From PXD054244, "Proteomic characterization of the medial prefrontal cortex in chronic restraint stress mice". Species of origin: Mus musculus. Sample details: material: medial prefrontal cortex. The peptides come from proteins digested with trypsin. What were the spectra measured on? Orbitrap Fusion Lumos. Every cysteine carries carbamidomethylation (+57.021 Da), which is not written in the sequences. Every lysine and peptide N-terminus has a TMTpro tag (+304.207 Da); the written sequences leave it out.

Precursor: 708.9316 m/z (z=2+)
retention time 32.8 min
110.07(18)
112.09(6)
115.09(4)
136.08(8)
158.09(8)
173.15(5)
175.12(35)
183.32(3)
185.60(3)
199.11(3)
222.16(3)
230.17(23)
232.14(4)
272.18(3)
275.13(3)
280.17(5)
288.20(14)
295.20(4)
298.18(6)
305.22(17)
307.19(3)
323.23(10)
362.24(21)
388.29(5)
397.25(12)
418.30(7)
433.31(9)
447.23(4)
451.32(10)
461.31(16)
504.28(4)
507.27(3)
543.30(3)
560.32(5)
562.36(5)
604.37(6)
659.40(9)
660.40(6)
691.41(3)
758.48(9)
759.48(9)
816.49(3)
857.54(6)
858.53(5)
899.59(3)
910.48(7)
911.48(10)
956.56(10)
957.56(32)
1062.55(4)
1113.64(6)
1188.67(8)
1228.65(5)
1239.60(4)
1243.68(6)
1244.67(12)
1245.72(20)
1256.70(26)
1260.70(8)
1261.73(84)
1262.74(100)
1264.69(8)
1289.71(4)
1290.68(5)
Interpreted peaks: 112.09 (immonium R-NH3), 158.09 (y1-NH3), 175.12 (y1), 232.14 (y2), 305.22 (cleaved tag), 362.24 (b1), 433.31 (a2), 447.23 (y4), 461.31 (b2), 560.32 (y5), 659.40 (b4), 758.48 (b5), 857.54 (b6), 956.56 (y9)
Possible identities:
  GVPTVVISQGR (99%)
Formula: C56[13C]7H110N16[15N]2O18
Intensity explained: 22%
Bonds covered: 8 of 10
Protein match: Dihydropyrimidinase-related protein 4 (Dpysl4, O35098)
Protein positions: 441-451
Organism: Mus musculus
Observed mass: 1415.849 Da
Residues the ladder does not order: P3-T4, S8-Q9